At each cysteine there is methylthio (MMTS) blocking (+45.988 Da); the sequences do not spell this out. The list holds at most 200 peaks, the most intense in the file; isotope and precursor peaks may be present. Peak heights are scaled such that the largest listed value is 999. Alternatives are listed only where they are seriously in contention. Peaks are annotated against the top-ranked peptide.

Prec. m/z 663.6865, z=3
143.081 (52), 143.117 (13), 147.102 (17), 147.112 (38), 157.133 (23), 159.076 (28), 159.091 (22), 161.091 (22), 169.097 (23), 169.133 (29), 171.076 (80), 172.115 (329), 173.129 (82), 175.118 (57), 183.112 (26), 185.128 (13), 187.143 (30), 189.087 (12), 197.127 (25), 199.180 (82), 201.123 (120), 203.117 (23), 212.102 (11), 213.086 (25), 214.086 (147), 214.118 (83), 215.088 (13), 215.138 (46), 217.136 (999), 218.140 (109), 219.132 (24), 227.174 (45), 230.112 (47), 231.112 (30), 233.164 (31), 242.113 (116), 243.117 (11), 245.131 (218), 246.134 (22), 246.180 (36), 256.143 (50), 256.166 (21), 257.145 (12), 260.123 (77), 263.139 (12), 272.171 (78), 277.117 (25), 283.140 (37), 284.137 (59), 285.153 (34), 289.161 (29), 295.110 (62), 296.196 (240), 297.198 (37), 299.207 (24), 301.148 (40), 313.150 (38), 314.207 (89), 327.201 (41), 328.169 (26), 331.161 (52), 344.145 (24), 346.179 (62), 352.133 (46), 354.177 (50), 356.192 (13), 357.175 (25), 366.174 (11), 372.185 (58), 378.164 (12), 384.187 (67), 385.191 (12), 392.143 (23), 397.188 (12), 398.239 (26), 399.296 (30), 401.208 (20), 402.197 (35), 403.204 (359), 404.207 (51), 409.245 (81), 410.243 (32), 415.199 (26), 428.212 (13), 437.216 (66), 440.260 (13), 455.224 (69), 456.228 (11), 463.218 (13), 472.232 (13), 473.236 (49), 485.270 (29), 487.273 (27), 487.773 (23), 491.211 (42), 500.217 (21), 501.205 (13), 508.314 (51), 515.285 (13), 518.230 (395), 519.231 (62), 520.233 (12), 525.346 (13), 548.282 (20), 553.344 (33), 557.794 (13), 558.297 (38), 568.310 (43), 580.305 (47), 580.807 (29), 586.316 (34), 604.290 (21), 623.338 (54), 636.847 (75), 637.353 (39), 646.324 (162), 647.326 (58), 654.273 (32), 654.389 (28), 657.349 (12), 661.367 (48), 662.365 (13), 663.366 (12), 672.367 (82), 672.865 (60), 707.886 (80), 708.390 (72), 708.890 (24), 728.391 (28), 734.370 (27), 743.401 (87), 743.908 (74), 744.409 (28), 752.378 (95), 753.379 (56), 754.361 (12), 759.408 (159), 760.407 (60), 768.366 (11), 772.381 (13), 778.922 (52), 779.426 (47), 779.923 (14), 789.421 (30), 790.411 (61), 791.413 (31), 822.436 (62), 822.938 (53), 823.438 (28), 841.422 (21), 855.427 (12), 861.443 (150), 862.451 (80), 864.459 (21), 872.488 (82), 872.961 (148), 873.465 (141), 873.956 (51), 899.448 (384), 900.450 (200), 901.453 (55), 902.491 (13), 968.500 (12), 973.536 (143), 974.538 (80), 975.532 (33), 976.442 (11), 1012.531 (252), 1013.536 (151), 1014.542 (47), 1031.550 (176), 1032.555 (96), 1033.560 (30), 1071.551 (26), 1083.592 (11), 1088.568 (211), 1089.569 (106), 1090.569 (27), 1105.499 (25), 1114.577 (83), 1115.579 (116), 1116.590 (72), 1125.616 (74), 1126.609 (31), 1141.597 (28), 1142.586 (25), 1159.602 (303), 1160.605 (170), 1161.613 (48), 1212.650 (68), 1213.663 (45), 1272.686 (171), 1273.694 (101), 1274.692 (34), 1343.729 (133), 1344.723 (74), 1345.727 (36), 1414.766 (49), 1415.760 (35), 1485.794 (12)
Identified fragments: 175.118: y1 | 328.169: b3-H2O | 346.179: b3 | 415.199: b4-H2O | 557.794: y10^2+ | 586.316: y16^3+ | 743.401: y13^2+ | 743.908: y13^2+ isotope | 744.409: y13^2+ 2nd isotope | 778.922: y14^2+ | 779.426: y14^2+ isotope | 779.923: y14^2+ 2nd isotope | 822.436: y15^2+ | 822.938: y15^2+ isotope | 823.438: y15^2+ 2nd isotope | 899.448: b17-NH3^2+ | 1012.531: b9 | 1013.536: b9 isotope | 1014.542: b9 2nd isotope | 1114.577: y10 | 1125.616: b10 | 1485.794: y13
Candidates, best first:
* MTISAKSRHLALGTDMTR 60%
* MITSAKSRHLALGTDMTR 30%
Observed mass: 1988.038 Da

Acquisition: Taxon: Saccharomyces cerevisiae. Sample conditions: material: whole cell lysate, affinity pulldown eluate; medium: YPD; time: mid-exponential phase. The digestion used trypsin. Source instrument: Q Exactive.